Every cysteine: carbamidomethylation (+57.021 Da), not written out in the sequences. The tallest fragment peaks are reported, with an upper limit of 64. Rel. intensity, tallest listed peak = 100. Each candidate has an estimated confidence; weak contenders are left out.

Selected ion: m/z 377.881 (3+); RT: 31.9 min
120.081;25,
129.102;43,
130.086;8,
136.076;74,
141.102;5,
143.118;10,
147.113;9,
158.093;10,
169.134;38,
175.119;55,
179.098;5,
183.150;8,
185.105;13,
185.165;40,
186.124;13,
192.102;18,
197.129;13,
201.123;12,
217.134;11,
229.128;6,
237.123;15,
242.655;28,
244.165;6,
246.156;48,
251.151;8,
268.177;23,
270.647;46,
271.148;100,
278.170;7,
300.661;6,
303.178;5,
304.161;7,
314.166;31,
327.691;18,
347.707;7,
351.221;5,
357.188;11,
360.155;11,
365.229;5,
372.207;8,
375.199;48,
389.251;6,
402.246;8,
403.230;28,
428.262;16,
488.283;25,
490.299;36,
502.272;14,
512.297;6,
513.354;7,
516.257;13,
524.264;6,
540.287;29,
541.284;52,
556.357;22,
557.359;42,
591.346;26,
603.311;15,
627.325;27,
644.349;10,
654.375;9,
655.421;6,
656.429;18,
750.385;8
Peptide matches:
  KRPFDLEAR | almost certain
Modified residues: none | Monoisotopic mass: 1130.6196 Da | Intensity explained: 31% | Backbone bonds with an ion: 7 of 8 | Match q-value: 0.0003 | Neutral mass: 1130.621 Da
Ions assigned:
120.081: imm. F
158.093: y1-NH3+
175.119: y1+
179.098: y3-H2O++
229.128: y2-NH3+
246.156: y2+
268.177: b2-NH3+
314.166: b5-NH3++
357.188: y3-H2O+
360.155: int. PFD
365.229: b3-NH3+
372.207: prec-NH3+++
375.199: y3+
488.283: y4+
502.272: y8++
512.297: b4-NH3+
516.257: int. RPFD
603.311: y5+
627.325: b5-NH3+
644.349: b5+
750.385: y6+

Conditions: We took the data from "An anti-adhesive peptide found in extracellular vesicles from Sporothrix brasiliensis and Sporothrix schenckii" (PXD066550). Organism: Sporothrix sp. Enzyme used for proteolysis: trypsin. Peptides were fragmented with HCD and the spectra were recorded on Orbitrap Exploris 480.